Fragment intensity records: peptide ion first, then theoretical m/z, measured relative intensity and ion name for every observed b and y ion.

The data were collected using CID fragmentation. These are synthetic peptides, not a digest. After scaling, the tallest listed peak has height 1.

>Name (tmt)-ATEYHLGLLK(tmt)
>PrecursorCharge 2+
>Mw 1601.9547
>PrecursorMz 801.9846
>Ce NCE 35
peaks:
301.207 | 0.09 "b1"
376.276 | 0.55 "y1"
402.255 | 0.10 "b2"
416.214 | 0.02 "b5^2+"
455.308 | 0.02 "y6^2+"
472.756 | 0.04 "b6^2+"
489.360 | 0.48 "y2"
501.266 | 0.05 "b7^2+"
531.298 | 0.56 "b3"
536.839 | 0.02 "y7^2+"
557.808 | 0.10 "b8^2+"
602.444 | 0.18 "y3"
614.350 | 0.04 "b9^2+"
651.885 | 0.04 "y9^2+"
659.465 | 1.00 "y4"
694.361 | 0.36 "b4"
772.549 | 0.53 "y5"
831.420 | 0.54 "b5"
909.608 | 0.46 "y6"
944.504 | 0.46 "b6"
1001.525 | 0.14 "b7"
1072.672 | 0.37 "y7"
1114.609 | 0.29 "b8"
1201.714 | 0.07 "y8"
1227.693 | 0.34 "b9"
1302.762 | 0.13 "y9"

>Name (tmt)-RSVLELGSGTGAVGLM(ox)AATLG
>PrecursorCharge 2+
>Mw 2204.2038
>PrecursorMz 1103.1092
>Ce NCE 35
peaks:
386.271 | 0.05 "b1"
572.372 | 0.03 "b3"
615.356 | 0.04 "b10^2+"
643.867 | 0.03 "b11^2+"
679.385 | 0.03 "b12^2+"
685.456 | 0.05 "b4"
692.365 | 0.01 "y7"
728.920 | 1.00 "b13^2+"
757.430 | 0.08 "b14^2+"
813.972 | 0.11 "b15^2+"
814.498 | 0.18 "b5"
848.455 | 0.04 "y9"
887.490 | 0.17 "b16^2+"
919.492 | 0.03 "y10"
923.009 | 0.17 "b17^2+"
927.582 | 0.18 "b6"
958.527 | 0.33 "b18^2+"
976.513 | 0.04 "y11"
984.604 | 0.11 "b7"
1009.051 | 0.30 "b19^2+"
1065.593 | 0.25 "b20^2+"
1071.636 | 0.96 "b8"
1077.561 | 0.07 "y12"
1128.657 | 0.03 "b9"
1134.582 | 0.03 "y13"
1221.614 | 0.03 "y14"
1229.705 | 0.04 "b10"
1278.636 | 0.03 "y15"
1286.727 | 0.03 "b11"
1357.764 | 0.05 "b12"
1391.720 | 0.01 "y16"
1456.832 | 0.11 "b13"
1513.854 | 0.03 "b14"
1626.938 | 0.05 "b15"

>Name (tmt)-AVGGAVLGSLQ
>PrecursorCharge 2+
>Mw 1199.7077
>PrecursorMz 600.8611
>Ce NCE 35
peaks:
260.160 | 0.17 "y2"
301.207 | 0.03 "b1"
347.193 | 0.06 "y3"
400.276 | 0.06 "b2"
404.214 | 0.29 "y4"
457.297 | 0.06 "b3"
514.319 | 0.03 "b4"
517.298 | 0.71 "y5"
585.356 | 0.09 "b5"
616.366 | 0.09 "y6"
684.424 | 1.00 "b6"
797.508 | 0.60 "b7"
801.446 | 0.06 "y9"
854.530 | 0.14 "b8"
900.515 | 0.06 "y10"
941.562 | 0.34 "b9"
1054.646 | 0.74 "b10"

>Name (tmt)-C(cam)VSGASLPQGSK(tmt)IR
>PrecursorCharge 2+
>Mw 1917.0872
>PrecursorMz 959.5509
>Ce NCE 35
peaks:
390.201 | 0.20 "b1"
489.269 | 0.16 "b2"
507.816 | 0.03 "y7^2+"
576.301 | 0.12 "b3"
607.875 | 0.02 "y9^2+"
633.323 | 0.17 "b4"
643.393 | 0.03 "y10^2+"
645.461 | 0.05 "y3"
671.904 | 0.05 "y11^2+"
704.360 | 0.25 "b5"
715.420 | 0.11 "y12^2+"
732.493 | 0.03 "y4"
764.954 | 0.05 "y13^2+"
789.514 | 0.11 "y5"
791.392 | 0.41 "b6"
815.953 | 0.12 "b12^2+"
872.495 | 0.16 "b13^2+"
904.476 | 0.36 "b7"
917.573 | 0.08 "y6"
1014.626 | 1.00 "y7"
1127.710 | 0.16 "y8"
1129.587 | 0.06 "b9"
1186.609 | 0.03 "b10"
1214.742 | 0.25 "y9"
1273.641 | 0.02 "b11"
1285.779 | 0.08 "y10"
1342.800 | 0.19 "y11"
1429.832 | 0.31 "y12"
1528.901 | 0.14 "y13"
1630.899 | 0.03 "b12"
1743.983 | 0.11 "b13"

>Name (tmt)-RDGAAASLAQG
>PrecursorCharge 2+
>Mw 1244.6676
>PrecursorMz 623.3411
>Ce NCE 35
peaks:
204.098 | 0.11 "y2"
275.135 | 0.09 "y3"
350.701 | 0.02 "b5^2+"
386.271 | 0.18 "b1"
388.219 | 0.02 "y4"
429.735 | 0.11 "b7^2+"
475.251 | 0.02 "y5"
486.277 | 1.00 "b8^2+"
501.298 | 0.42 "b2"
546.288 | 0.04 "y6"
558.320 | 0.07 "b3"
617.325 | 0.02 "y7"
700.394 | 0.09 "b5"
745.384 | 0.04 "y9"
771.431 | 0.11 "b6"
858.463 | 0.11 "b7"
860.411 | 0.04 "y10"
971.547 | 0.11 "b8"
1042.584 | 0.13 "b9"

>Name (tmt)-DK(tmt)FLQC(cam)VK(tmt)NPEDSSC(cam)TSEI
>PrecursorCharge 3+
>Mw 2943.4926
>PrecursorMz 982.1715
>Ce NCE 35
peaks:
345.197 | 0.06 "b1"
425.265 | 0.03 "b3^2+"
481.807 | 0.06 "b4^2+"
545.837 | 0.06 "b5^2+"
609.255 | 0.01 "y5"
625.852 | 0.09 "b6^2+"
675.386 | 0.08 "b7^2+"
702.455 | 0.01 "b2"
783.319 | 0.03 "y7"
849.523 | 0.04 "b3"
854.015 | 0.38 "b8^2+"
898.346 | 0.01 "y8"
911.037 | 0.69 "b9^2+"
927.924 | 0.01 "y14^2+"
959.563 | 0.03 "b10^2+"
962.608 | 0.05 "b4"
1024.084 | 0.28 "b11^2+"
1081.598 | 1.00 "b12^2+"
1090.666 | 0.06 "b5"
1124.441 | 0.17 "y10"
1125.114 | 0.22 "b13^2+"
1168.630 | 0.12 "b14^2+"
1238.484 | 0.05 "y11"
1248.645 | 0.09 "b15^2+"
1250.697 | 0.03 "b6"
1299.169 | 0.08 "b16^2+"
1300.659 | 0.10 "y18^2+"
1342.685 | 0.06 "b17^2+"
1349.765 | 0.04 "b7"
1407.206 | 0.04 "b18^2+"
1595.742 | 0.03 "y12"

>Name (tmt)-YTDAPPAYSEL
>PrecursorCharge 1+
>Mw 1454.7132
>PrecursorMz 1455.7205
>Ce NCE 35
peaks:
494.281 | 0.04 "b2"
511.240 | 0.02 "y4"
609.308 | 1.00 "b3"
679.330 | 0.05 "y6"
680.345 | 0.61 "b4"
776.383 | 0.87 "y7"
777.398 | 0.21 "b5"
847.420 | 0.14 "y8"
874.451 | 0.03 "b6"
945.488 | 0.22 "b7"
1063.494 | 0.03 "y10"
1108.551 | 0.51 "b8"
1195.583 | 0.18 "b9"
1324.626 | 0.47 "b10"

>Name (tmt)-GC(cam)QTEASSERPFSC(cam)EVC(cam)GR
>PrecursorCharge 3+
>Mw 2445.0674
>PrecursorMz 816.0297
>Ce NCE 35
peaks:
287.192 | 0.04 "b1"
310.645 | 0.02 "y5^2+"
392.171 | 0.05 "y3"
434.176 | 0.01 "y7^2+"
447.222 | 0.10 "b2"
491.239 | 0.28 "y4"
507.710 | 0.01 "y8^2+"
556.237 | 0.11 "y9^2+"
575.281 | 0.13 "b3"
620.282 | 0.08 "y5"
634.287 | 0.45 "y10^2+"
668.312 | 0.59 "b10^2+"
676.329 | 0.16 "b4"
698.808 | 0.09 "y11^2+"
716.838 | 0.07 "b11^2+"
742.324 | 0.07 "y12^2+"
780.313 | 0.26 "y6"
785.840 | 0.64 "y13^2+"
790.372 | 0.17 "b12^2+"
805.371 | 0.59 "b5"
821.359 | 0.07 "y14^2+"
833.888 | 0.02 "b13^2+"
867.345 | 0.16 "y7"
876.408 | 0.25 "b6"
885.880 | 0.07 "y15^2+"
913.904 | 0.13 "b14^2+"
936.404 | 0.16 "y16^2+"
963.440 | 0.19 "b7"
978.425 | 1.00 "b15^2+"
1000.433 | 0.08 "y17^2+"
1014.413 | 0.14 "y8"
1027.959 | 0.35 "b16^2+"
1050.472 | 0.09 "b8"
1080.449 | 0.12 "y18^2+"
1107.974 | 0.16 "b17^2+"
1111.466 | 0.85 "y9"
1136.485 | 0.32 "b18^2+"
1179.515 | 0.23 "b9"
1267.567 | 0.01 "y10"

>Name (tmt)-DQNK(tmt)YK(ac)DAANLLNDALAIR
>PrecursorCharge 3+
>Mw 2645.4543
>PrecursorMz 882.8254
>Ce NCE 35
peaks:
345.197 | 0.05 "b1"
359.240 | 0.01 "y3"
472.324 | 0.03 "y4"
473.256 | 0.04 "b2"
543.361 | 0.29 "y5"
554.314 | 0.05 "b5^2+"
587.299 | 0.03 "b3"
639.366 | 0.14 "b6^2+"
658.388 | 0.02 "y6"
696.880 | 1.00 "b7^2+"
732.398 | 0.22 "b8^2+"
767.917 | 0.18 "b9^2+"
772.431 | 0.09 "y7"
824.938 | 0.33 "b10^2+"
851.960 | 0.04 "y15^2+"
938.022 | 0.05 "b12^2+"
944.557 | 0.01 "b4"
995.044 | 0.06 "b13^2+"
998.599 | 0.06 "y9"
1030.589 | 0.02 "y16^2+"
1052.557 | 0.30 "b14^2+"
1088.076 | 0.10 "b15^2+"
1107.620 | 0.01 "b5"
1112.642 | 0.10 "y10"
1144.618 | 0.05 "b16^2+"
1151.640 | 0.08 "y18^2+"
1180.137 | 0.07 "b17^2+"
1183.679 | 0.06 "y11"
1236.679 | 0.12 "b18^2+"
1254.716 | 0.27 "y12"
1277.725 | 0.01 "b6"
1369.743 | 0.05 "y13"
1392.752 | 0.02 "b7"
1539.849 | 0.01 "y14"

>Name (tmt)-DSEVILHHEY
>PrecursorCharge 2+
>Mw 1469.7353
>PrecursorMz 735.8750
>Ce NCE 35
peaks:
345.197 | 0.03 "b1"
432.229 | 0.01 "b2"
448.183 | 0.23 "y3"
512.287 | 0.20 "b7^2+"
561.272 | 0.05 "b3"
563.780 | 0.01 "y9^2+"
580.817 | 0.39 "b8^2+"
585.242 | 0.12 "y4"
645.338 | 1.00 "b9^2+"
660.340 | 0.10 "b4"
698.326 | 0.06 "y5"
773.424 | 0.23 "b5"
811.410 | 0.02 "y6"
886.508 | 0.46 "b6"
910.478 | 0.02 "y7"
1023.567 | 0.42 "b7"
1126.553 | 0.03 "y9"

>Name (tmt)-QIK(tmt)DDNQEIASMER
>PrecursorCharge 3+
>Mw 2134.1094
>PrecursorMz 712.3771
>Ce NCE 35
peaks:
304.162 | 0.01 "y2"
358.229 | 0.09 "b1"
414.789 | 0.08 "b3^2+"
418.203 | 0.01 "y7^2+"
435.202 | 0.01 "y3"
471.313 | 0.08 "b2"
472.302 | 0.54 "b4^2+"
522.234 | 0.07 "y4"
529.816 | 1.00 "b5^2+"
539.253 | 0.01 "y9^2+"
586.837 | 0.08 "b6^2+"
593.271 | 0.11 "y5"
596.767 | 0.01 "y10^2+"
650.867 | 0.21 "b7^2+"
654.280 | 0.01 "y11^2+"
706.355 | 0.49 "y6"
715.388 | 0.11 "b8^2+"
771.930 | 0.15 "b9^2+"
807.449 | 0.25 "b10^2+"
828.571 | 0.02 "b3"
832.909 | 0.12 "y12^2+"
835.398 | 0.09 "y7"
850.965 | 0.17 "b11^2+"
889.451 | 0.19 "y13^2+"
916.485 | 0.05 "b12^2+"
943.598 | 0.04 "b4"
963.456 | 0.05 "y8"
981.006 | 0.55 "b13^2+"
1058.625 | 0.03 "b5"
1077.499 | 0.48 "y9"
1172.668 | 0.01 "b6"
1192.526 | 0.21 "y10"
1307.553 | 0.03 "y11"

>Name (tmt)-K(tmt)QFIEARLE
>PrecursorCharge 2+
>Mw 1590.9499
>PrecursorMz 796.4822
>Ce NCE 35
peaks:
261.145 | 0.02 "y2"
417.246 | 0.06 "y3"
488.283 | 0.80 "y4"
552.845 | 0.21 "b5^2+"
587.428 | 0.21 "b1"
588.363 | 0.22 "b6^2+"
617.325 | 0.09 "y5"
666.414 | 1.00 "b7^2+"
715.487 | 0.14 "b2"
722.956 | 0.38 "b8^2+"
730.409 | 0.06 "y6"
862.555 | 0.10 "b3"
877.478 | 0.09 "y7"
975.639 | 0.15 "b4"
1005.536 | 0.14 "y8"
1104.682 | 0.79 "b5"
1175.719 | 0.07 "b6"

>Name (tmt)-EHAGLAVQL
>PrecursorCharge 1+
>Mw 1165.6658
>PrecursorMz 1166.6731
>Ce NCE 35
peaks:
359.229 | 0.03 "y3"
496.272 | 0.16 "b2"
567.309 | 0.19 "b3"
624.330 | 0.20 "b4"
737.414 | 0.50 "b5"
808.468 | 1.00 "y8"
907.520 | 0.88 "b7"
1035.578 | 0.68 "b8"